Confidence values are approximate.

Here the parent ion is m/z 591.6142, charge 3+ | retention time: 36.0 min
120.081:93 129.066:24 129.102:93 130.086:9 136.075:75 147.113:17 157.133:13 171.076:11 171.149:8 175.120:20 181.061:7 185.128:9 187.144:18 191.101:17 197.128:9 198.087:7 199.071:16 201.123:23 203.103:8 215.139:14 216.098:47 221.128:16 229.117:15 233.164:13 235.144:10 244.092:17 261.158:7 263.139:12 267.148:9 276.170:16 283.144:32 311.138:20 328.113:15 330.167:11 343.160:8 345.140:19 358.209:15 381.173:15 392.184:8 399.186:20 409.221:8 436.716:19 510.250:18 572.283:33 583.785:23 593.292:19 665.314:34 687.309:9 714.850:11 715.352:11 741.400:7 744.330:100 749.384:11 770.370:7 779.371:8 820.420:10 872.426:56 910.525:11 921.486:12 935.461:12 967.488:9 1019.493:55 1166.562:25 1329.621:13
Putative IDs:
1. TNEVYFFKGDYYAR 0.99
Modified residues: none
Molecular formula: C84H113N19O24
Calculated monoisotopic mass: 1771.8206 Da
Fragment matches: y6 744.330; immonium F 120.081; immonium Y 136.075; y7 872.426; y8 1019.493; b2 216.098; y10(2+) 665.314; y4 572.283; internal-YF-28 283.144; y9 1166.562; internal-EV-28 201.123; y9(2+) 583.785; y1 175.120; internal-YF 311.138; b3 345.140; y7(2+) 436.716; y8(2+) 510.250; internal-NE 244.092; internal-FK 276.170; b2-17 199.071; internal-EV 229.117; b3-17 328.113; y10 1329.621; internal-VY 263.139; y11(2+)+i 715.352; y11(2+) 714.850; internal-VY-28 235.144; y5 687.309; y12(2+) 779.371; internal-NEV 343.160; y3 409.221; internal-EVY 392.184; b2-18 198.087; y12-18(2+) 770.370

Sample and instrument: Digestion was done with trypsin. Acquisition: HCD on Q Exactive HF.